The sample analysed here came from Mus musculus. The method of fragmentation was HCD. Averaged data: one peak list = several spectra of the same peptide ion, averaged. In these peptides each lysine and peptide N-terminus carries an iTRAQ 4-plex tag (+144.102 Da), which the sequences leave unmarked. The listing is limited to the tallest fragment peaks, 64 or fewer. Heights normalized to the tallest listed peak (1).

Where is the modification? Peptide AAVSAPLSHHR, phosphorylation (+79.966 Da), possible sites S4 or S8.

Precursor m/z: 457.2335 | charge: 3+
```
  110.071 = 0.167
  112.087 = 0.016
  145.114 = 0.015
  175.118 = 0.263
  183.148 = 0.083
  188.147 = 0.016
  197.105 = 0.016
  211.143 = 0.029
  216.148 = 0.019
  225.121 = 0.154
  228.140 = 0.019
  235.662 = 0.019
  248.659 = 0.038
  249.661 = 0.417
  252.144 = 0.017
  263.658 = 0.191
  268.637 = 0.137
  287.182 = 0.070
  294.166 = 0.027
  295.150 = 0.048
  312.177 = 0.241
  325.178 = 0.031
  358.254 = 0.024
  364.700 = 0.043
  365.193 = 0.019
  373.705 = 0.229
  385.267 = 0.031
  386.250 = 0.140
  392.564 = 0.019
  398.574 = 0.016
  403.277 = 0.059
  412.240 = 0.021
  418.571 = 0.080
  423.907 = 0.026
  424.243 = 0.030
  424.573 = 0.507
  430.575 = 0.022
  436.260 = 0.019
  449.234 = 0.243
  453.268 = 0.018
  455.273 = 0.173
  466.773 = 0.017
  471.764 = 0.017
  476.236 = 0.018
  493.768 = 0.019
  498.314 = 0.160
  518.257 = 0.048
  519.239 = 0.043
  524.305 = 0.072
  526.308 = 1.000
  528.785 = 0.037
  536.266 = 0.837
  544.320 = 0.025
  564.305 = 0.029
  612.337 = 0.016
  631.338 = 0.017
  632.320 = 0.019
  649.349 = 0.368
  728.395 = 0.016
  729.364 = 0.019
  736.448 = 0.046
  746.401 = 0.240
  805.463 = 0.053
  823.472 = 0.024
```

Judged by y4 at 536.266, y5 at 649.349 and y6 at 746.401, the fit is to S4 and not to S8. The modification is located at S4, i.e. AAVS(+79.97)APLSHHR.

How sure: high, 99%
Assigned peaks: 110.071 (H immonium) | 112.087 (R-NH3 immonium) | 175.118 (y1) | 183.148 (int PL-CO) | 211.143 (int PL) | 216.148 (b1) | 225.121 (y3^2) | 268.637 (y4^2) | 287.182 (b2) | 294.166 (y2-H2O) | 295.150 (y2-NH3) | 312.177 (y2) | 325.178 (y5^2) | 358.254 (a3) | 364.700 (y6-H2O^2) | 365.193 (y6-NH3^2) | 373.705 (y6^2) | 386.250 (b3) | 424.573 (precursor-H3PO4^3) | 449.234 (y3) | 455.273 (b4-H3PO4) | 518.257 (y4-H2O) | 519.239 (y4-NH3) | 526.308 (b5-H3PO4) | 528.785 (y10-H3PO4^2) | 536.266 (y4) | 631.338 (y5-H2O) | 632.320 (y5-NH3) | 649.349 (y5) | 728.395 (y6-H2O) | 736.448 (b7-H3PO4) | 746.401 (y6) | 823.472 (b8-H3PO4)